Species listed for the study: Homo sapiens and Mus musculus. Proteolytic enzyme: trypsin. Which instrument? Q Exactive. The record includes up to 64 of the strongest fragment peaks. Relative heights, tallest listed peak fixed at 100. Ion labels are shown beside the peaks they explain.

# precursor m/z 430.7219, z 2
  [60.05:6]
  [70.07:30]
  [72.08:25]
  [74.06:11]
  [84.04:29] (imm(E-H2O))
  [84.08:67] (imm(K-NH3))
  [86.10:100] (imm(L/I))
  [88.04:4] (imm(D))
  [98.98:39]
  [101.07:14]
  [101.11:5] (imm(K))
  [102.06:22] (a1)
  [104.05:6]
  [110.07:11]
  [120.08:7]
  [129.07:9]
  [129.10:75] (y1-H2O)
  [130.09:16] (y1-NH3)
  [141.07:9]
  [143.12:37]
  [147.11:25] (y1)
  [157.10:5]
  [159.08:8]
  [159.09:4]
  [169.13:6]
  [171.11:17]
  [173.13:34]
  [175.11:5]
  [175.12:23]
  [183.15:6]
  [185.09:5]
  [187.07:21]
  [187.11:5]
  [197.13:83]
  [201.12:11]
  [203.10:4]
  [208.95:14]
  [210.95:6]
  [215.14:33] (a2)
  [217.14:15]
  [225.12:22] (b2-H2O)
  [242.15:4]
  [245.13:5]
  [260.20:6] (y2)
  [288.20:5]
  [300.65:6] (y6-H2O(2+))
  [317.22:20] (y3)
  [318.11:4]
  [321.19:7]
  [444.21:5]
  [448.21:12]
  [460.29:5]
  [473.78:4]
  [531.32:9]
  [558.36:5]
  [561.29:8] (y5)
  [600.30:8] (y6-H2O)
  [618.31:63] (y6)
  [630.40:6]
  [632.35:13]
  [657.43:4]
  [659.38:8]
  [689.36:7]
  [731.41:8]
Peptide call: ELGEDGLK
Estimated confidence: 99%
PTMs: none; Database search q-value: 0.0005; Protein: Aldehyde dehydrogenase X, mitochondrial (ALDH1B1, P30837); Stretches of unproven order: E1-L2, E4-D5